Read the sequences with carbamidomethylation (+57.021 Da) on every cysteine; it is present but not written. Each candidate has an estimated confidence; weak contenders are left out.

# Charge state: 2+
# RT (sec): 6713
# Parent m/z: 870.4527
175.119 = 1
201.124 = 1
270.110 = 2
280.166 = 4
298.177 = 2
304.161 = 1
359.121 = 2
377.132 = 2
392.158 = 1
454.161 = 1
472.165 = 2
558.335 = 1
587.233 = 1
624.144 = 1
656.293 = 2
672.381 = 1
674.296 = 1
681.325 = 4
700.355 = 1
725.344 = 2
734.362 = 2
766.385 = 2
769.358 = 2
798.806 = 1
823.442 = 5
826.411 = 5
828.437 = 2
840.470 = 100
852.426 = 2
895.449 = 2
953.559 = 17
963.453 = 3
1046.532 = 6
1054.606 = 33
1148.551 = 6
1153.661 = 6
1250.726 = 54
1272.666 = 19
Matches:
1) [Acetyl]-ASSSDPVTLPANAAQLR: very strong
PTMs: acetylation on the N-terminus
Formula: C73H122N22O27
Theoretical neutral mass: 1738.8850 Da
Backbone bonds with an ion: 8 of 16
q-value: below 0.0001
Labelled peaks: y1 = 175.119; y5 = 558.335; y6 = 672.381; y8 = 840.470; y9 = 953.559; y10 = 1054.606; y12 = 1250.726; b6 = 587.233; y8-NH3 = 823.442; b3-H2O = 270.110; b5-H2O = 472.165; internal VT = 201.124; internal PVT-H2O = 280.166; internal PVT = 298.177; internal SSSD = 377.132

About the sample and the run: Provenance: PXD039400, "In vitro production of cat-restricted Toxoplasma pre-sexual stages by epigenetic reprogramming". Species listed for the study: Homo sapiens and Toxoplasma gondii RH. Sample conditions: strain: RH AP2XII-1 mAID / AP2XI-2 mAID; material: infected human foreskin fibroblast cells; genotype: AP2XII-1 and AP2XI-2 conditional double knockdown (auxin-inducible degron); treatment: indole-3-acetic acid (AP2 depletion); time: 48 h; medium: DMEM with 10% fetal bovine serum. Digestion protease: trypsin. Acquisition instrument: Q Exactive HF.